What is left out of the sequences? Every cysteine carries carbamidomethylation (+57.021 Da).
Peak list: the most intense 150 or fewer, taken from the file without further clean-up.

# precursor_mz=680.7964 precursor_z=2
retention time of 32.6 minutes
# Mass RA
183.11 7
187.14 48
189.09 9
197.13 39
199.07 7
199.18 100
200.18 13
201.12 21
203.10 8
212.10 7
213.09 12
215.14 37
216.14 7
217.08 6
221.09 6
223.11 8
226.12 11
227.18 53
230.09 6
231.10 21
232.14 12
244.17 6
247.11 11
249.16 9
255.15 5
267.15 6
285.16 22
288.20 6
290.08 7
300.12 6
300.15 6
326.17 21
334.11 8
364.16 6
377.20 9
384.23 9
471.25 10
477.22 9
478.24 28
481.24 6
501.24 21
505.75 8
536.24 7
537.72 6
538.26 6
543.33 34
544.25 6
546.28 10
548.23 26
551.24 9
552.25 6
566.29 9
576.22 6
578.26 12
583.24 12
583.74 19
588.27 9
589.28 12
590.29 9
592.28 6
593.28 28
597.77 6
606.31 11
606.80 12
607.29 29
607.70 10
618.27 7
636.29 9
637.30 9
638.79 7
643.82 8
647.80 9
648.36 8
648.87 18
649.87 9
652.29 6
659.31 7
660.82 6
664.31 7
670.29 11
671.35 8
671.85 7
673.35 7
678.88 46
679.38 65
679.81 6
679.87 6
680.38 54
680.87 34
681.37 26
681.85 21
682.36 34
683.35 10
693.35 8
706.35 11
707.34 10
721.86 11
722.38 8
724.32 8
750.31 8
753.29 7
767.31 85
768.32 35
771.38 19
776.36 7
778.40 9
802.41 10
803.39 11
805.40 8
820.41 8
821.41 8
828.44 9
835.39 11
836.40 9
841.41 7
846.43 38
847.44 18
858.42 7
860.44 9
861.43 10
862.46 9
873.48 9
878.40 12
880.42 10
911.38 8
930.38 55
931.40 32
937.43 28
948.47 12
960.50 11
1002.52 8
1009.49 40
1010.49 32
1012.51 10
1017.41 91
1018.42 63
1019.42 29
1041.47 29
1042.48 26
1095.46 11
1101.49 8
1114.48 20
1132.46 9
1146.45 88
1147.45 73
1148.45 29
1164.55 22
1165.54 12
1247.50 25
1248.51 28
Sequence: LTESYCETW[Oxidation]R
How sure: more likely than not, 75%
Close rivals: something unlisted (less likely, 25%)
Ion assignments: 187.14 = a(2), 197.13 = b(2)-H2O, 215.14 = b(2), 326.17 = b(3)-H2O, 377.20 = y(2), 478.24 = y(3), 589.28 = y(4)-H2O, 590.29 = y(4)-H2O M+1, 607.29 = y(4), 767.31 = y(5), 768.32 = y(5) M+1, 930.38 = y(6), 1017.41 = y(7), 1018.42 = y(7) M+1, 1019.42 = y(7) M+2, 1146.45 = y(8), 1147.45 = y(8) M+1, 1148.45 = y(8) M+2, 1247.50 = y(9), 1248.51 = y(9) M+1

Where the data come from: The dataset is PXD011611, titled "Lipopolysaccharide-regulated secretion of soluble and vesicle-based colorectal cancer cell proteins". The sample derives from Homo sapiens. Recorded for this sample: health: colorectal cancer. The proteins had been digested by trypsin. How were the spectra acquired? On Q Exactive, using HCD.